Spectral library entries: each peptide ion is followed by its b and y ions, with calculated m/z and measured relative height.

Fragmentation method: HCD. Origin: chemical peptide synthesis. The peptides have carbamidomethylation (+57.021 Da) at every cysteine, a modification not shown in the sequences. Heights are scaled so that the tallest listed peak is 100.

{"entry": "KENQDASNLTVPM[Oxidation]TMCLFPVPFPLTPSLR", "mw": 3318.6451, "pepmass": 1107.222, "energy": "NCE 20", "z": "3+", "masses": [1223.715,1200.585,1060.541,1027.594,1048.976,783.472,612.361,514.300,1370.783,472.288,685.895,175.119,1000.469,1147.037,975.442,1126.662,1531.761,573.336,1643.898,1949.877,1160.599,887.973,838.885], "heights": [100,79,64,63,34,27,25,22,19,16,15,14,9,8,8,7,7,6,6,6,5,5,5], "ann": ["y11","b11","y18^2","y9","b18^2","y7","y11^2","y9^2","y12","y4","y12^2","y1","b9","b20^2","b17^2","y10","y27^2","y5","y14","b17","y20^2","y15^2","b15^2"]}

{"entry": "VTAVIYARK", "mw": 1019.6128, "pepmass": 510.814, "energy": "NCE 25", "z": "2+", "masses": [201.123,650.398,820.504,461.279,410.756,537.314,749.467,371.229,272.160,374.251,375.237,484.313,147.113,921.552], "heights": [100,99,98,69,67,58,47,37,24,13,13,13,7,6], "ann": ["b2","y5","y7","y8^2","y7^2","y4","y6","b4","b3","y3","y6^2","b5","y1","y8"]}

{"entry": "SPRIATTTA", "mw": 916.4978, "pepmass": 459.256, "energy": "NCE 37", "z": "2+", "masses": [191.103,525.314,626.362,727.410,185.092,341.193,454.277], "heights": [100,58,53,42,37,33,33], "ann": ["y2","b5","b6","b7","b2","b3","b4"]}

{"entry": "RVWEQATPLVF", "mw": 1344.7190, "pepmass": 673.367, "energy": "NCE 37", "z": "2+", "masses": [871.442,1081.579,770.394,571.299,699.357,166.086,265.155,442.256,436.225,350.182,385.701,475.292,256.177,968.495,1180.647,484.751,576.339,541.293], "heights": [100,64,44,44,44,43,29,17,17,16,11,8,8,6,4,3,2,1], "ann": ["b7","b9","b6","b4","b5","y1","y2","b3","b7^2","b5^2","b6^2","y4","b2","b8","b10","b8^2","y5","b9^2"]}

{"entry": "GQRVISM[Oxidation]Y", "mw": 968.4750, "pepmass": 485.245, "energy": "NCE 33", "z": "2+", "masses": [554.341,641.373,788.408,182.081,441.257,342.188,329.117,416.149,784.402,186.087,394.708,321.190,277.674,221.132], "heights": [100,60,53,47,41,30,21,14,9,6,5,3,2,1], "ann": ["b5","b6","b7","y1","b4","b3","y2","y3","y6","b2","b7^2","b6^2","b5^2","b4^2"]}

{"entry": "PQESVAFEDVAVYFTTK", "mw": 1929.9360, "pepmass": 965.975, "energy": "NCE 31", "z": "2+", "masses": [226.119,355.161,659.340,1390.689,1319.652,442.193,496.277,1043.541,829.445,349.208,928.514,758.408,1489.757,1172.583,1173.542,147.113,1576.789,612.299,1705.832,248.160,1003.437,541.262,1272.611], "heights": [100,80,56,55,49,38,27,26,25,24,23,22,21,21,18,18,15,13,8,7,6,6,6], "ann": ["b2","b3","y5","y12","y11","b4","y4","y9","y7","y3","y8","y6","y13","y10","b11","y1","y14","b6","y15","y2","b9","b5","b12"]}

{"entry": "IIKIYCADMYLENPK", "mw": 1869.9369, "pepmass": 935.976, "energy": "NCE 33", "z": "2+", "masses": [1403.597,244.166,468.354,1240.534,822.892,358.208,1516.681,355.270,1080.503,487.251,600.335,227.175,894.439,763.398,1009.466,147.113,631.418,1644.776,977.512,1271.616,879.434,814.397,791.448,636.312,1108.553,1513.743,862.486], "heights": [100,83,82,58,51,51,44,42,35,34,31,31,30,22,20,12,12,10,8,6,6,5,5,5,4,3,3], "ann": ["y11","y2","b4","y10","y13^2","y3","y12","b3","y9","y4","y5","b2","y7","y6","y8","y1","b5","y13","b8","b10","y14^2","b13^2","b6","b10^2","b9","b12","b7"]}

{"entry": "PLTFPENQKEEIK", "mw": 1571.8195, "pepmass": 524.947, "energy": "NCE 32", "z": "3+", "masses": [557.791,681.849,631.325,1114.574,211.144,147.113,738.391,260.197,459.260,312.192,518.282,646.377,657.322,888.479,685.356,444.743,1017.521,389.239,774.436,592.801,927.457,509.264], "heights": [100,36,29,23,22,20,18,18,9,9,8,7,6,5,5,4,4,3,3,2,2,2], "ann": ["y9^2","y11^2","y10^2","y9","b2","y1","y12^2","y2","b4","b3","y4","y5","b11^2","y7","b6","y7^2","y8","y3","y6","b10^2","b8","y8^2"]}